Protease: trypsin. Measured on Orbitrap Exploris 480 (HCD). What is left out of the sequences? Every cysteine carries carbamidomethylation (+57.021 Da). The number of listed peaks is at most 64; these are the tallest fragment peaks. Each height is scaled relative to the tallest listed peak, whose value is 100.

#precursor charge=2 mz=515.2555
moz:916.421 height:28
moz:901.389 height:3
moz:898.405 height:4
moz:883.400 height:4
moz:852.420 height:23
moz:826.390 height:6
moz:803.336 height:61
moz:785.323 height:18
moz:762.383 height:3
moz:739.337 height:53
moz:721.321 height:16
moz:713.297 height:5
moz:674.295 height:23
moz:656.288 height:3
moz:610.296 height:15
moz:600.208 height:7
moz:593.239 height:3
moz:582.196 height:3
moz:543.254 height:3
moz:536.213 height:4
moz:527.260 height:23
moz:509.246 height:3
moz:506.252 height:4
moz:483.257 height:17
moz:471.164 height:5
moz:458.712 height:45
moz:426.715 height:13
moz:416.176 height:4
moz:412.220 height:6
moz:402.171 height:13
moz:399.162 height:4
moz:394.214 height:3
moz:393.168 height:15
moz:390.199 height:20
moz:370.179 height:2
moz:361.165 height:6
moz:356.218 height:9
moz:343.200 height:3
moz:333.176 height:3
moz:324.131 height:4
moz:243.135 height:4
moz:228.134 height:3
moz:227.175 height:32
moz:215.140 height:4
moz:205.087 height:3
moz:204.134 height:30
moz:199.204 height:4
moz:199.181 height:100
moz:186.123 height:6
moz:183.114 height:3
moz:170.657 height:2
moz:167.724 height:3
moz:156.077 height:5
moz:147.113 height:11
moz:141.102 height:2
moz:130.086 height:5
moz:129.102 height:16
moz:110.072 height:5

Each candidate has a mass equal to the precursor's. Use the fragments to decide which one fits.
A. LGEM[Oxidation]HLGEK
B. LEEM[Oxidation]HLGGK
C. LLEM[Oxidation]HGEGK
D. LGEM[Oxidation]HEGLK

C, sequence LLEM[Oxidation]HGEGK.

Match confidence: very strong
Assignments:
- 147.113: y(1)
- 204.134: y(2)
- 333.176: y(3)
- 390.199: y(4)
- 527.260: y(5)
- 674.295: y(6)
- 803.336: y(7)
- 402.171: y(7)(2+)
- 916.421: y(8)
- 458.712: y(8)(2+)
- 227.175: b(2)
- 356.218: b(3)
- 883.400: b(8)
- 129.102: y(1)-18
- 130.086: y(1)-17
- 186.123: y(2)-18
- 509.246: y(5)-18
- 610.296: y(6)-64
- 656.288: y(6)-18
- 739.337: y(7)-64
- 785.323: y(7)-18
- 393.168: y(7)-18(2+)
- 852.420: y(8)-64
- 898.405: y(8)-18
- 426.715: y(8)-64(2+)
- 762.383: b(7)-64
- 199.181: a(2)
- 483.257: precursor-64(2+)
- 506.252: precursor-18(2+)
- 215.140: internal LE-28
- 243.135: internal LE
- 324.131: internal HGE
- 471.164: internal EM[Oxidation]HG
- 110.072: H immonium